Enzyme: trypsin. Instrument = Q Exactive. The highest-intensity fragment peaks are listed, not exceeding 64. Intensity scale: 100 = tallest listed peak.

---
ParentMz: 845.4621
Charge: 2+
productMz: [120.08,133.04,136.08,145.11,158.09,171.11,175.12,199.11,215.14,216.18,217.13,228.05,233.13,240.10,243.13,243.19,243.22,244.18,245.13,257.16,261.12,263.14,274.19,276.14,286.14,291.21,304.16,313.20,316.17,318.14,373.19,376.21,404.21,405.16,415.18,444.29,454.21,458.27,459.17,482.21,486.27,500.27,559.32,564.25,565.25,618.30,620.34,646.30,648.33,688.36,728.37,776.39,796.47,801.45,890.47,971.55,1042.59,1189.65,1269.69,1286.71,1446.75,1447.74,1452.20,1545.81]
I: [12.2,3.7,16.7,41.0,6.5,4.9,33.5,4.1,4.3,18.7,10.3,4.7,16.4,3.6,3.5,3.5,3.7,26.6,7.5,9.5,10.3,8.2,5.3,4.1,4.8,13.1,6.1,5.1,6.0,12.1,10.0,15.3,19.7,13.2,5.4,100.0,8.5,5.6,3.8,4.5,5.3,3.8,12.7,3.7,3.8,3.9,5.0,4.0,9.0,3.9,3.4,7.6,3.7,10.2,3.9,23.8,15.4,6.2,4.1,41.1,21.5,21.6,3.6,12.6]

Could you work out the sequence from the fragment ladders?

Given a precursor m/z of 845.4621 and a charge of 2+, the neutral mass equals 1688.910 Da.

y series, reading in from the C-terminus, initial value water plus a proton (19.018):
y1 175.12: +156.10 = R
y2 274.19: +99.07 = V
y4 444.29: +170.10 = perhaps A + V, or G + L/I (order unknown)
y5 559.32: +115.03 = tentatively D
y6 688.36: +129.04 = E
y7 801.45: +113.09 = L/I
y9 971.55: +170.10 = perhaps A + V, or G + L/I (order unknown)
y10 1042.59: +71.04 = A
y12 1286.71: +244.12 = perhaps F + P, or L/I + M (order unknown)
y13 1446.75: +160.04 = C(+57.02)
Taking the last y ion from MH+ leaves 243.17 = V with the terminal +144.10

The b series is read from the N-terminus and starts from a proton (1.007):
b1 244.18: +243.17 = V with the terminal +144.10
b2 404.21: +160.03 = C(+57.02)
b4 648.33: +244.12 = perhaps F + P, or L/I + M (order unknown)
b? 776.39: +128.06 = perhaps Q, or A + G (order unknown)

b 776.39 plus y 971.55 differs from the neutral mass plus two protons by 57.02 = G
b 776.39 plus y 801.45 differs from the neutral mass plus two protons by 113.08 = L/I

From these steps alone: [+144.1021]-VC[+57.0215](244.12 Da)AGLLE(115.03 Da)(170.10 Da)VR. L is written for L/I.

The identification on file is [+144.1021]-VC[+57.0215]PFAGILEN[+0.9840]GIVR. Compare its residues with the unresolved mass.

244.12: PF, 244.121 by calculation
115.03: N[+0.9840], 115.027 by calculation
170.10: GI, 170.106 by calculation
Total: 1688.904 Da calculated, 1688.910 Da from the precursor.

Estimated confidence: very strong, 99%
Peak assignments: 175.12 y(1); 274.19 y(2); 444.29 y(4); 559.32 y(5); 688.36 y(6); 801.45 y(7); 971.55 y(9); 1042.59 y(10); 1286.71 y(12); 1446.75 y(13); 244.18 b(1); 404.21 b(2); 648.33 b(4); 776.39 b(6); 158.09 y(1)-NH3; 257.16 y(2)-NH3; 1269.69 y(12)-NH3; 216.18 a(1); 376.21 a(2); 620.34 a(4); 171.11 int GI; 215.14 int LE-CO; 217.13 int PF-CO; 243.13 int LE; 245.13 int PF; 276.14 int FAG; 286.14 int N[+0.9840]GI; 316.17 int PFA; 373.19 int PFAG; 405.16 int C[+57.0215]PF; 415.18 int LEN[+0.9840]G; 486.27 int PFAGI; 120.08 Imm-F; 133.04 Imm-C(cam); 145.11 tag ion; 1447.74 y(13) isotope